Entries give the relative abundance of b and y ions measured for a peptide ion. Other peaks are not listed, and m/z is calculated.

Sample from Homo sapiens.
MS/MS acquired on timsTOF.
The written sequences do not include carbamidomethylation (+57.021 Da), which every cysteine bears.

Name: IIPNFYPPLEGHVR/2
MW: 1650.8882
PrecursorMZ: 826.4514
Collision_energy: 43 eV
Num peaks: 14
274.187 17 y2
585.340 39 b5
597.310 5 y5
710.394 37 y6
748.403 32 b6
807.447 37 y7
845.456 7 b7
904.500 100 y8
942.508 31 b8
1067.563 48 y9
1184.635 41 b10
1214.632 15 y10
1328.675 12 y11
1425.727 29 y12

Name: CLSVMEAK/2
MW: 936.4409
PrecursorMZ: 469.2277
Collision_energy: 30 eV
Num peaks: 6
347.193 29 y3
361.154 24 b3
478.233 17 y4
577.301 37 y5
664.333 100 y6
777.417 23 y7

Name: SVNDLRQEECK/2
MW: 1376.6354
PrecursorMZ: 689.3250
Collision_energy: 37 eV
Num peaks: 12
307.143 70 y2
436.186 50 y3
565.229 100 y4
685.363 86 b6
693.287 43 y5
813.421 89 b7
849.388 66 y6
942.464 82 b8
962.472 81 y7
1071.506 35 b9
1077.499 53 y8
1231.537 34 b10

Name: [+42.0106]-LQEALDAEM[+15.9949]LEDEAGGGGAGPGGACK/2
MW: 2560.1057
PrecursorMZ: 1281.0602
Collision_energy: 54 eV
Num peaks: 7
307.143 62 y2
492.223 92 y5
646.298 21 y7
774.356 29 y9
831.378 37 y10
1059.466 100 b9
1673.721 26 b15

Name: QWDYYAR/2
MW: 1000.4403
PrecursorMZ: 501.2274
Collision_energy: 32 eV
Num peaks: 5
246.156 30 y2
409.219 49 y3
572.283 50 y4
687.310 100 y5
873.389 20 y6

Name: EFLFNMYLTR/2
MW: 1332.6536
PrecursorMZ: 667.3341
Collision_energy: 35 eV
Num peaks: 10
277.118 54 b2
389.251 100 y3
390.202 40 b3
537.271 38 b4
552.314 47 y4
683.354 57 y5
782.354 27 b6
797.397 72 y6
944.466 46 y7
1057.550 50 y8

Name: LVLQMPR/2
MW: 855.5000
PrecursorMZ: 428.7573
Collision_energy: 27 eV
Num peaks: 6
213.160 17 b2
272.172 17 y2
403.212 25 y3
531.271 41 y4
644.355 100 y5
743.423 27 y6

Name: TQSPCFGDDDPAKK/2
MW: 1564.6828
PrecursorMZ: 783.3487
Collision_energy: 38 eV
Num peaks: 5
317.146 79 b3
443.298 98 y4
845.400 100 y8
992.468 52 y9
1249.552 87 y11